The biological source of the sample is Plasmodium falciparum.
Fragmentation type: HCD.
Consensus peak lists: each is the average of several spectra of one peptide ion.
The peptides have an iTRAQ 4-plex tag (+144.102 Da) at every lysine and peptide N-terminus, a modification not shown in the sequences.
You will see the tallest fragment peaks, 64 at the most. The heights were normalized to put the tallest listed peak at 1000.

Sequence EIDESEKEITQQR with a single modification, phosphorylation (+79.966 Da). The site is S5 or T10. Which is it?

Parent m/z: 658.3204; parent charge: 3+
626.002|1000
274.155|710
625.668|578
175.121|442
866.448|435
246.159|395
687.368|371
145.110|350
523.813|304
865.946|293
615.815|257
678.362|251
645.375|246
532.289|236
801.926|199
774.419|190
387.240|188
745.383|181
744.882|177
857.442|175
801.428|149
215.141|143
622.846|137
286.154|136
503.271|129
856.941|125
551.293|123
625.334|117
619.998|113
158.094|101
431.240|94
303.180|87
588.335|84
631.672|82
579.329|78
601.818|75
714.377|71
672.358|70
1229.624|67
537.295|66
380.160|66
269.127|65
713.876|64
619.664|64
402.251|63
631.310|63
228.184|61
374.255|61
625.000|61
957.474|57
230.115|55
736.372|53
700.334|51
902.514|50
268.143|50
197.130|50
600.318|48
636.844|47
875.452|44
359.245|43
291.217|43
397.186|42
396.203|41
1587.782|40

y7^2+ at 523.813, y4 at 532.289 and y5 at 645.375: consistent with S5, not with T10. So it is S5: EIDES(ph)EKEITQQR.

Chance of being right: 0.99
Ion assignments:
175.121 y1
303.180 y2
431.240 y3
532.289 y4
645.375 y5
774.419 y6
523.813 y7^2+
588.335 y8^2+
274.155 b1
387.240 b2
631.310 b4
158.094 y1-17
286.154 y2-17
579.329 y8-18^2+
622.846 y9-98^2+
687.368 y10-98^2+
744.882 y11-98^2+
801.428 y12-98^2+
700.334 b5-98
551.293 b7-98^2+
615.815 b8-98^2+
672.358 b9-98^2+
246.159 a1
359.245 a2
625.668 parent-98^3+
197.130 int. IT-18
215.141 int. IT
230.115 int. TQ
374.255 int. EK-28
402.251 int. EK
145.110 cleaved tag
626.002 parent-98^3+ 13C
745.383 y11-98^2+ 13C
801.926 y12-98^2+ 13C